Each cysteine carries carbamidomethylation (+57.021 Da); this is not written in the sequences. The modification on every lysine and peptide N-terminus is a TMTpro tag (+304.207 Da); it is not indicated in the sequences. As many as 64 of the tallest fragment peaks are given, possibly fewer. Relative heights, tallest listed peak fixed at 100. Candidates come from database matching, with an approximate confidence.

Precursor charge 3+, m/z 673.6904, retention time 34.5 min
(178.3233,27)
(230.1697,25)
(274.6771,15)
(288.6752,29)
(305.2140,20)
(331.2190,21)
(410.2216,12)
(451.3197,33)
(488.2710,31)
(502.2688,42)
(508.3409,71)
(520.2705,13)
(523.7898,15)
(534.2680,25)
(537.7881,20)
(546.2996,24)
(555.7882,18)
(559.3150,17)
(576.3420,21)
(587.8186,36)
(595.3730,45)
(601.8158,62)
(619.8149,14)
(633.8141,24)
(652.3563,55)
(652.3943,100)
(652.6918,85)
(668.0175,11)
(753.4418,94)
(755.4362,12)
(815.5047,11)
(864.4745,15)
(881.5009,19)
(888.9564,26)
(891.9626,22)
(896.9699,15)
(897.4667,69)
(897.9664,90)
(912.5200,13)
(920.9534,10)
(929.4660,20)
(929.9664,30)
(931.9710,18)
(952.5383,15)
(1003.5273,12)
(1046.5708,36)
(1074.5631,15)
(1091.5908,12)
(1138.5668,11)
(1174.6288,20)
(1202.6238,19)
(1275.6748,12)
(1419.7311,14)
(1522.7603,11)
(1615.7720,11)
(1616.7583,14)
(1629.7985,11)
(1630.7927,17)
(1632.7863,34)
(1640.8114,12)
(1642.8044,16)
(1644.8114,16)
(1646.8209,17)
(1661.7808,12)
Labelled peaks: 451.32 -> y_1, 508.34 -> y_2, 595.37 -> y_3, 652.39 -> y_4, 753.44 -> y_5, 881.50 -> y_6, 952.54 -> y_7, 576.34 -> b_2, 288.68 -> b_2^2+, 534.27 -> b_6^2+, 1138.57 -> b_7, 633.81 -> b_8^2+, 864.47 -> y_6-NH3, 559.32 -> b_2-NH3, 410.22 -> b_4-NH3^2+, 1003.53 -> b_6-CH4SO, 1074.56 -> b_7-CH4SO, 1202.62 -> b_8-CH4SO, 652.36 -> precursor-CH4SO^3+, 668.02 -> precursor-NH3^3+, 305.21 -> cleaved tag, 652.69 -> precursor-CH4SO^3+ 13C
Call: RDLM(ox)ACAQTGSGK, confident, 99%
Elemental formula: C70[13C]14H145N21[15N]4O27S2; Theoretical neutral mass: 2018.0534 Da; Precursor mass error: -2.0 ppm; Bonds covered: 8 of 12; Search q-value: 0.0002; Observed mass: 2018.049 Da; Order not shown by the fragments: R1-D2, L3-C6

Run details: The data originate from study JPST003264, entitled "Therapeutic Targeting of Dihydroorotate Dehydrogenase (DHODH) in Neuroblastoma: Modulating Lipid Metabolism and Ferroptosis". Sample from Homo sapiens. Recorded for this sample: strain: SK-N-BE(2)C; material: cells; medium: DMEM with 10% fetal bovine serum; mixed conditions: Regorafenib vs DMSO vehicle, DHODH shRNA knockdown vs LacZ control; fraction: fraction 7. The peptides come from proteins digested with trypsin. Spectra were acquired by HCD fragmentation; the instrument was Orbitrap Fusion Lumos.